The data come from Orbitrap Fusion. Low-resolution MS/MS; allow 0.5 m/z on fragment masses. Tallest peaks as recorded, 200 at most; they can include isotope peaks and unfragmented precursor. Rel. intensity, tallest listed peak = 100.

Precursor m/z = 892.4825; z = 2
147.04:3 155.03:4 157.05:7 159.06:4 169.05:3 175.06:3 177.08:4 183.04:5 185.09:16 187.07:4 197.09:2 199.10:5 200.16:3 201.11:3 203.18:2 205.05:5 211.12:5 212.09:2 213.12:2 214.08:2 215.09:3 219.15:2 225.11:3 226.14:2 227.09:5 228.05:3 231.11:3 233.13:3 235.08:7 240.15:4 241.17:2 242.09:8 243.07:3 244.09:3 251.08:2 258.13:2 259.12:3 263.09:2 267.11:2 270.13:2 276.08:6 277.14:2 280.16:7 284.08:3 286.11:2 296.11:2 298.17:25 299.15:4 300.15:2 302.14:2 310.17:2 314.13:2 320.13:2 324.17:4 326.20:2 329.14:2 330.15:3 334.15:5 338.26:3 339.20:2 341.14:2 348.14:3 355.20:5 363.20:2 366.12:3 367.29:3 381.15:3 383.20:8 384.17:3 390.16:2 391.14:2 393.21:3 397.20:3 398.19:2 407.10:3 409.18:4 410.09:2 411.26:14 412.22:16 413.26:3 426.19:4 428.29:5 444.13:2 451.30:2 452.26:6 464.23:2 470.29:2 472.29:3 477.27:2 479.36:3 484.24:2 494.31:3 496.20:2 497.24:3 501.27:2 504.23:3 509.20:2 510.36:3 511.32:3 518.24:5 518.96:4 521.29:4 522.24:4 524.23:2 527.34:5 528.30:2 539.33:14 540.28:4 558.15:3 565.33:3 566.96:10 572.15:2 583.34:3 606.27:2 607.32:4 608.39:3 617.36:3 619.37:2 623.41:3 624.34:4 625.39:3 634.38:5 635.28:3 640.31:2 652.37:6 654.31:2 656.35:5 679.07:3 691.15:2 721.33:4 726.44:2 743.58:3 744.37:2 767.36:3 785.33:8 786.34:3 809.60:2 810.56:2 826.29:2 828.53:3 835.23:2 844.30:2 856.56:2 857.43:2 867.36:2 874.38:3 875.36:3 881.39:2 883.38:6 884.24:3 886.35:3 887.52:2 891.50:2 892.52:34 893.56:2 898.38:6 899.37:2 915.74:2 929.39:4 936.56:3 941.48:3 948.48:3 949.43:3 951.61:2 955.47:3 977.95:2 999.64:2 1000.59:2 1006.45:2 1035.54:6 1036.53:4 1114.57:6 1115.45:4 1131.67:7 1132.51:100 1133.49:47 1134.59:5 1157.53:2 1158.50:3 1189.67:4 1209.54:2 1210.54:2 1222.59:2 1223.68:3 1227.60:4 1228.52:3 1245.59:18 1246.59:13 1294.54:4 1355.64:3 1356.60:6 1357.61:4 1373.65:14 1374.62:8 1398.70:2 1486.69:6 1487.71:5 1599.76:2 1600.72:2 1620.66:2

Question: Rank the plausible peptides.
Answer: SPLLQLPHIEEDNLR[+10.0083] [95%]

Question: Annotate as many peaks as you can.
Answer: 412.22 [y3 +NLR[+10.0083]]; 527.34 [y4 +D]; 656.35 [y5 +E]; 785.33 [y6 +E]; 898.38 [y7 +I]; 1035.54 [y8 +H]; 1132.51 [y9 +P]; 566.96 [y9 2+]; 1245.59 [y10 +L]; 1373.65 [y11 +Q]; 411.26 [b4]; 539.33 [b5 +Q]; 652.37 [b6 +L]; 999.64 [b9 +PHI]; 767.36 [y6-H2O]; 881.39 [y7-NH3]; 1114.57 [y9-H2O]; 1227.60 [y10-H2O]; 393.21 [b4-H2O]; 521.29 [b5-H2O]; 522.24 [b5-NH3]; 634.38 [b6-H2O]; 157.05 [a2]; 270.13 [a3]; 383.20 [a4]; 624.34 [a6]; 185.09 [b2 or y1]; 298.17 [b3 or y2]; 413.26 [y3 iso1]; 528.30 [y4 iso1]; 540.28 [b5 iso1]; 786.34 [y6 iso1]; 899.37 [y7 iso1]; 1036.53 [y8 iso1]; 1133.49 [y9 iso1]; 1246.59 [y10 iso1]; 1374.62 [y11 iso1]

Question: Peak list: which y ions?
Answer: y3, y4, y5, y6, y7, y8, y9, y10 and y11.

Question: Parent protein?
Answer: Translocation protein SEC63 homolog (SEC63, Q9UGP8), residues 382 to 396.